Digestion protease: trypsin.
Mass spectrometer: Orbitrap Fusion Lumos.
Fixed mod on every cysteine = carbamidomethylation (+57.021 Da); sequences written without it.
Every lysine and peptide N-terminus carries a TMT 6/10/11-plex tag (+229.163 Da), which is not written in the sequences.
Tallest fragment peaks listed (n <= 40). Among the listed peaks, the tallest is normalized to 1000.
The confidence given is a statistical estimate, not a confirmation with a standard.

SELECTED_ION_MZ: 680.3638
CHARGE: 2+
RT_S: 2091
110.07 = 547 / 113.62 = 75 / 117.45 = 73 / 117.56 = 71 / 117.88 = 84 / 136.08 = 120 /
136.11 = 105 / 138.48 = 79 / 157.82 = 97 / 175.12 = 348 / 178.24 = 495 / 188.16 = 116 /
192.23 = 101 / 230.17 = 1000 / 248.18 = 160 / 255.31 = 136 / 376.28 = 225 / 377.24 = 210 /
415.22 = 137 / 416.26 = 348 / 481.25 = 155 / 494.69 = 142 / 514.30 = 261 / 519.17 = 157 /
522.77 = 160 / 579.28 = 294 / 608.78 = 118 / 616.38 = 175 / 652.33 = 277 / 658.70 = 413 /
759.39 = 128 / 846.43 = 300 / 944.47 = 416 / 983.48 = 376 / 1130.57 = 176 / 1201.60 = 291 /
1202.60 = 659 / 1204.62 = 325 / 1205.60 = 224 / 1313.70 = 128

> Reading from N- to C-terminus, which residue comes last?
Arginine, R.

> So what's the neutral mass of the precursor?
1358.713 Da, obtained as 2 × (m/z − 1.00728).

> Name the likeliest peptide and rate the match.
  FHSVEDQLR (confidence 99%)

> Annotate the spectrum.
Imm-H 110.07; y1 175.12; cleaved tag 230.17; b1 377.24; b5^2 415.22; y3 416.26; b2 514.30; y6 759.39; y7 846.43; b6 944.47; y8 983.48